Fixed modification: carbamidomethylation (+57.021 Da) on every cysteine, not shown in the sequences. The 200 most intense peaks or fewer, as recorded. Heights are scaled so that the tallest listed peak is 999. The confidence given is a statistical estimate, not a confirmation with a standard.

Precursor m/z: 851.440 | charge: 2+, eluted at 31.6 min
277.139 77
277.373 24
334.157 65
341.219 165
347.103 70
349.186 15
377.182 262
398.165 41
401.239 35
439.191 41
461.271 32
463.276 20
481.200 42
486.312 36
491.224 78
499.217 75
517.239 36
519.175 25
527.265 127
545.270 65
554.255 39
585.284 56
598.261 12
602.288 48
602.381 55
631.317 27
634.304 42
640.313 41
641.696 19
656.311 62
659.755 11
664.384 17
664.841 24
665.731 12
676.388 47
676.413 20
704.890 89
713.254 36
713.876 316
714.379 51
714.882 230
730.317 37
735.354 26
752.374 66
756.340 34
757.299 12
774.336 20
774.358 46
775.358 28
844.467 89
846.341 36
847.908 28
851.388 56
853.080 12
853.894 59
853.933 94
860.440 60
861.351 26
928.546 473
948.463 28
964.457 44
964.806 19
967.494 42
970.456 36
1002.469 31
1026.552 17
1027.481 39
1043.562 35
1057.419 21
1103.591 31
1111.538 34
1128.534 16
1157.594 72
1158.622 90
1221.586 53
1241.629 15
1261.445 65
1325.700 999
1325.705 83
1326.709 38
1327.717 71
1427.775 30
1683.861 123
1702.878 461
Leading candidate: FQTPAGGDPGVTLTNVK
Certainty: 0.99
Modifications: none
Molecular formula: C75H120N20O25
Explained intensity: 29%
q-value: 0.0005
Organism: Caulobacter vibrioides
Fragment matches:
349.186 → a3
377.182 → b3
398.165 → internal PAGGD
461.271 → y4
527.265 → b5-18
545.270 → b5
602.288 → b6
713.876 → y15^2
714.379 → y15^2 isotope
756.340 → b8-18
757.299 → b8-17
774.336 → b8
928.546 → y9
1026.552 → y10-17
1027.481 → b11
1043.562 → y10
1128.534 → b12
1157.594 → y12
1241.629 → b13
1325.705 → y14
1326.709 → y14 isotope

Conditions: This one is from Caulobacter vibrioides NA1000. The sample: strain: NA1000; medium: PYE. Protease: trypsin. Spectrometer: timsTOF Pro.